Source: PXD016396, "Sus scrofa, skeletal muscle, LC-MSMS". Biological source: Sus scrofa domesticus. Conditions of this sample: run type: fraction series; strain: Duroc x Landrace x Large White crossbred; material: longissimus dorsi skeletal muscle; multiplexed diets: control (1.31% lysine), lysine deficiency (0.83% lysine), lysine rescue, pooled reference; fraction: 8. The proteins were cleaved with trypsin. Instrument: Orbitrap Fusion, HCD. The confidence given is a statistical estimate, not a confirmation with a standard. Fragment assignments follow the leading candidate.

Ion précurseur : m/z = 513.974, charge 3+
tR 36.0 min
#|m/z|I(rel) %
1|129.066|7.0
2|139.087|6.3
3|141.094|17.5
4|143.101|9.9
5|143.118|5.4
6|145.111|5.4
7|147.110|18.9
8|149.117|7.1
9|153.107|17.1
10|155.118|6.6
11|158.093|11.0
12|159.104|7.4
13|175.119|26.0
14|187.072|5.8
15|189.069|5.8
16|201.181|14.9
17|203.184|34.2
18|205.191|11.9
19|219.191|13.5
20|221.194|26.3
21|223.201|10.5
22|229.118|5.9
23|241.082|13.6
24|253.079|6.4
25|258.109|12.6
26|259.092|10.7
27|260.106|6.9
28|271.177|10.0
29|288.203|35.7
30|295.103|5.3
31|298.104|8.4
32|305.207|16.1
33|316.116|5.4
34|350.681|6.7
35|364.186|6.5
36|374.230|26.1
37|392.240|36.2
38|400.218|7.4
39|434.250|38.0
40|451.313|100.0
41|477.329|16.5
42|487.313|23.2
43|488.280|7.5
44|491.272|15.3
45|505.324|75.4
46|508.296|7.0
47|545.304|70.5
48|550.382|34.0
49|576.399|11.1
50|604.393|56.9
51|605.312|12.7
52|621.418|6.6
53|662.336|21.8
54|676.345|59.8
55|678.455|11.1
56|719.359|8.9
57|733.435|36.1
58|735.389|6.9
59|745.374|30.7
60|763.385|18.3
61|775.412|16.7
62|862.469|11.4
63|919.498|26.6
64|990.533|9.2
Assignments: y1 +K[iTRAQ8plex] 451.313; y2 +V 550.382; y3 +A 621.418; b1 +[iTRAQ8plex]-S 392.240; b2 +L 505.324; b3 +V 604.393; b4 +E 733.435; b5 +E 862.469; b6 +G 919.498; b7 +A 990.533; b2-H2O 487.313; a2 477.329; a3 576.399; p-NH3^3+ 508.296; int(EGA) 258.109
ID: [iTRAQ8plex]-SLVEEGAVK[iTRAQ8plex] [0.99]
Mods: an iTRAQ 8-plex tag on the N-terminus and an iTRAQ 8-plex tag on K9
Intensity explained: 38%
Backbone bonds with an ion: 8 of 8
Neutral mass: 1538.900 Da
Cleavage: one end was not made by the enzyme
Order not shown by the fragments: none